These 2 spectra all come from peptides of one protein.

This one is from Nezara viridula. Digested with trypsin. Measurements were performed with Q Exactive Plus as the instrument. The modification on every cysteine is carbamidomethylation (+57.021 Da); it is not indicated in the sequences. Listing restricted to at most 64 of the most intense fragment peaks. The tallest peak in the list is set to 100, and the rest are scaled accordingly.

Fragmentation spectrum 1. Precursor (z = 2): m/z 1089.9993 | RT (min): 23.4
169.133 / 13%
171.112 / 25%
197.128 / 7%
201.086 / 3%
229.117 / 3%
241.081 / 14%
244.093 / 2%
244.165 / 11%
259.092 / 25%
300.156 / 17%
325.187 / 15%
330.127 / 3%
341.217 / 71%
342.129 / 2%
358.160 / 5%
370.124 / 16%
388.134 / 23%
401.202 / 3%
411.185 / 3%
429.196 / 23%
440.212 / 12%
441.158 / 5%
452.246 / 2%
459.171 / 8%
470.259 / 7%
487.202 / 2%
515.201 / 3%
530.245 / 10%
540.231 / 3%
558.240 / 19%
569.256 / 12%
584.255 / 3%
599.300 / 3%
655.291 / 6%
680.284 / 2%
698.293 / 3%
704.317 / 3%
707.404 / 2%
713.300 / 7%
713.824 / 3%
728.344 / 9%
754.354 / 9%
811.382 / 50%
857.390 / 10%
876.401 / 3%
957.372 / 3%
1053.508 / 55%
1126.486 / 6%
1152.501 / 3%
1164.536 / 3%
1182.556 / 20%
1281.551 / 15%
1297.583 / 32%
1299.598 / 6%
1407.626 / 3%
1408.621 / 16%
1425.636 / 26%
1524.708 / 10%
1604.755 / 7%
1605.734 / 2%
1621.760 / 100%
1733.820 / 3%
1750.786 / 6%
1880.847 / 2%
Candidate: AVEEEPVQDEPVEEEEPPK
Assignment confidence: confident, 99%
Labelled peaks: 1621.760 is y14, 341.217 is y3, 1053.508 is y9, 811.382 is y14++, 1297.583 is y11, 1425.636 is y12, 259.092 is internal EE, 171.112 is b2, 388.134 is internal EEE, 429.196 is b4, 1182.556 is y10, 558.240 is b5, 300.156 is b3, 370.124 is internal EEE-H2O, 1408.621 is y12-NH3, 325.187 is internal PVQ, 241.081 is internal EE-H2O, 169.133 is internal PV-CO, 440.212 is internal PVQD, 569.256 is internal PVQDE, 244.165 is y2, 857.390 is y7, 530.245 is a5, 1524.708 is y13, 754.354 is b7, 728.344 is y6, 713.300 is internal PVEEEE, 197.128 is internal PV, 470.259 is y4, 1750.786 is y15, 655.291 is b6, 1126.486 is b10, 358.160 is internal VEE, 411.185 is b4-H2O, 1407.626 is y12-H2O, 229.117 is internal VE, 540.231 is b5-H2O, 584.255 is internal PVEEE, 1164.536 is y10-H2O, 704.317 is y12-H2O++, 599.300 is y5, 401.202 is a4, 244.093 is internal QD, 452.246 is y4-H2O, 342.129 is internal DEP, 487.202 is internal VEEE

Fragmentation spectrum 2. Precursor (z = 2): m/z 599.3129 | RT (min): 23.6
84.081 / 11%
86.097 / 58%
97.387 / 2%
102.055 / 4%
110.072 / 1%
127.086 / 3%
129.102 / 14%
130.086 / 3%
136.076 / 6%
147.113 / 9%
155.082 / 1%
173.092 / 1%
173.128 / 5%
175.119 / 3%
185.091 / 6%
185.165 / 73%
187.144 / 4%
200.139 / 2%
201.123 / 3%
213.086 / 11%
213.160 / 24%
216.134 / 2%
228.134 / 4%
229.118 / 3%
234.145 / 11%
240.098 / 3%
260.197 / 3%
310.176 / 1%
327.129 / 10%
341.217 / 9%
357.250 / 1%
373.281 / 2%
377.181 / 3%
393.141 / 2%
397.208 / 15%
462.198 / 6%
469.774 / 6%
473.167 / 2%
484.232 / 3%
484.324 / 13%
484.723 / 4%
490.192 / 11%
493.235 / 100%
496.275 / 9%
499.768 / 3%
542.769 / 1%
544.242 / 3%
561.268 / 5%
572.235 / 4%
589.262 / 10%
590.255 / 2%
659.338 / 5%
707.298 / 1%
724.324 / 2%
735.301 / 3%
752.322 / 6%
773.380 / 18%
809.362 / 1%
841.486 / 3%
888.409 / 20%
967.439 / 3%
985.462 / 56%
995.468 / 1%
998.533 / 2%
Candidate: IVPDNYVYSK
Assignment confidence: confident, 99%
Labelled peaks: 493.235 is y8++, 185.165 is a2, 86.097 is Imm-L/I, 985.462 is y8, 213.160 is b2, 888.409 is y7, 773.380 is y6, 397.208 is y3, 129.102 is y1-H2O, 234.145 is y2, 490.192 is internal PDNY, 213.086 is internal PD, 84.081 is Imm-K-NH3, 589.262 is internal PDNYV, 327.129 is internal PDN, 147.113 is y1, 496.275 is y4, 185.091 is internal PD-CO, 752.322 is internal PDNYVY, 136.076 is Imm-Y, 659.338 is y5, 484.723 is y8-NH3++, 377.181 is internal NYV, 130.086 is y1-NH3, 484.232 is y8-H2O++, 216.134 is y2-H2O, 393.141 is internal DNY, 542.769 is y9++

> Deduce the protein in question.
Nucleolar protein 56 (NEZAVI_LOCUS13215, A0A9P0HMM5).

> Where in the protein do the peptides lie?
IVPDNYVYSK (176-185), AVEEEPVQDEPVEEEEPPK (458-476).

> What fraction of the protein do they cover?
Coverage by residue: 29 of 486 (6%).